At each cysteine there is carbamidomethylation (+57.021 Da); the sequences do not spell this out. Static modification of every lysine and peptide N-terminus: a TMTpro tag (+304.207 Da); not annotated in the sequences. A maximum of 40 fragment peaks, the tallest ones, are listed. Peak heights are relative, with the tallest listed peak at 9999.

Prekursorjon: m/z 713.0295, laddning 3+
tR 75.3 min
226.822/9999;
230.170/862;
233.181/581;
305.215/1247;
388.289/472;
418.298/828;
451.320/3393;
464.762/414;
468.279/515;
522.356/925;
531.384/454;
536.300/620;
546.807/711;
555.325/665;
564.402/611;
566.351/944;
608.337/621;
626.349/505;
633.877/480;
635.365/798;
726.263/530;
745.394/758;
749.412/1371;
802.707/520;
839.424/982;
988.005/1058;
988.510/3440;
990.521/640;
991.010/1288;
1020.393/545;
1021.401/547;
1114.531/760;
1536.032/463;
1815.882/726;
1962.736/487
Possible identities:
#1 SSGVNYSDFYFDK: very high, 99%
Explained intensity: 23%; Cleavages seen: 6 of 12; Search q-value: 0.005; Measured neutral mass: 2136.067 Da
Fragment annotation: 451.320 y1, 749.412 b5, 305.215 cleaved tag, 566.351 y2, 635.365 b4, 1114.531 b8, 536.300 b3

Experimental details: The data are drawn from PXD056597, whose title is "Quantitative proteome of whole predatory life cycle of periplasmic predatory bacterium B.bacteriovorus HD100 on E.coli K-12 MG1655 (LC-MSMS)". Origin (species): Bdellovibrio bacteriovorus HD100. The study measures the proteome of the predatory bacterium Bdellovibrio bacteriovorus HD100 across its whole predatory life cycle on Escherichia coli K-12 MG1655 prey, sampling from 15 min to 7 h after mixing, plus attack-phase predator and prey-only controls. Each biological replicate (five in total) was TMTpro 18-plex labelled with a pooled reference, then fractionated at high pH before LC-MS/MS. Sample details: strain: HD100 and K-12 MG1655; material: cell pellet; genotype: wild type; medium: Ca/HEPES buffer. The protease used was trypsin. Which instrument? Orbitrap Fusion Lumos.